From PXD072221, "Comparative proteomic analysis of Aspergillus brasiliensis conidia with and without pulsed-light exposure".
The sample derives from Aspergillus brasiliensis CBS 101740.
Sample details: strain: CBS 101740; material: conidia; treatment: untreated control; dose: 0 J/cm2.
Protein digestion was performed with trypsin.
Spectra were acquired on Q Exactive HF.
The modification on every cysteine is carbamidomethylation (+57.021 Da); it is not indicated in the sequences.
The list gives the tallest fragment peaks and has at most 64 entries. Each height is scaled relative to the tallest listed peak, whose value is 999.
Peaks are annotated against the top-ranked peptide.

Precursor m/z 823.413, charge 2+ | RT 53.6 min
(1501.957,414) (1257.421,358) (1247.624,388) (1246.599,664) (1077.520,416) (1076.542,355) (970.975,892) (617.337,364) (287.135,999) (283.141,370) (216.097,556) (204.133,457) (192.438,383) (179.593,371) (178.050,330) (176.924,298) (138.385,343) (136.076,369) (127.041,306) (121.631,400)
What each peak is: y_2 at 204.13, b_3 at 216.10, b_4 at 287.14, y_5 at 617.34, y_11 at 1246.60
Sequence: SGAAITENGDLVQWGK
Confidence: fairly confident
PTMs: none | Molecular formula: C71H112N20O25 | Matched intensity: 34% | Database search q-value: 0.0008 | From protein: Mitochondrial protein Fmp25 (ASPBRDRAFT_51792, A0A1L9UWX3) | Location: 155-170 | Neutral mass: 1644.811 Da | Order not shown by the fragments: S1-A3, T6-L11, V12-W14, G15-K16